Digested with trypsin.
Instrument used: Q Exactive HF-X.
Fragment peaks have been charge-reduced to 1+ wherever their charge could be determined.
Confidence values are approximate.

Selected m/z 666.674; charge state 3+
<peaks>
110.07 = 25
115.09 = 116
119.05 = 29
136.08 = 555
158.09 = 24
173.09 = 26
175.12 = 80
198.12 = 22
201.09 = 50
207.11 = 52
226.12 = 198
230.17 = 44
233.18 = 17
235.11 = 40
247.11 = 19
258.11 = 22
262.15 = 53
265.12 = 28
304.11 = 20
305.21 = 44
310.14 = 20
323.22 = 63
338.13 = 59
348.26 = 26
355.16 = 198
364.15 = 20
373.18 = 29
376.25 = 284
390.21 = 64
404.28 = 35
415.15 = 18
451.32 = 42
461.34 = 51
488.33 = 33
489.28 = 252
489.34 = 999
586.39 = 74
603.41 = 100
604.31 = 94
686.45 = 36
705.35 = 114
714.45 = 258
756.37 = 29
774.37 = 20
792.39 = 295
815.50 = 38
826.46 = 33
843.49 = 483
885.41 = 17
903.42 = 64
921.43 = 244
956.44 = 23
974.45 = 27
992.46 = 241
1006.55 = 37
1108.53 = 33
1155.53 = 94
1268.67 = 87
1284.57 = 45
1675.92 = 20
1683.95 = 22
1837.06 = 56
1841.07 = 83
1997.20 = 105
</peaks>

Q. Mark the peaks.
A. 175.12 = y1; 262.15 = y2; 390.21 = y3; 489.28 = y4; 604.31 = y5; 705.35 = y6; 792.39 = y7; 921.43 = y8; 992.46 = y9; 1155.53 = y10; 1284.57 = y11; 376.25 = b1; 489.34 = b2; 586.39 = b3; 714.45 = b4; 843.49 = b5; 1006.55 = b6; 158.09 = y1-NH3; 373.18 = y3-NH3; 774.37 = y7-H2O; 903.42 = y8-H2O; 974.45 = y9-H2O; 826.46 = b5-NH3; 348.26 = a1; 461.34 = a2; 686.45 = a4; 815.50 = a5; 173.09 = int(AE-CO); 198.12 = int(PQ-CO); 201.09 = int(AE); 207.11 = int(YA-CO); 226.12 = int(PQ); 235.11 = int(YA); 258.11 = int(QE); 304.11 = int(STD); 355.16 = int(PQE); 364.15 = int(EYA); 136.08 = imm. Y; 305.21 = tag ion

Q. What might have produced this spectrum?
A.
  (+304.21)-ALPQEYAESTDVQSR	99%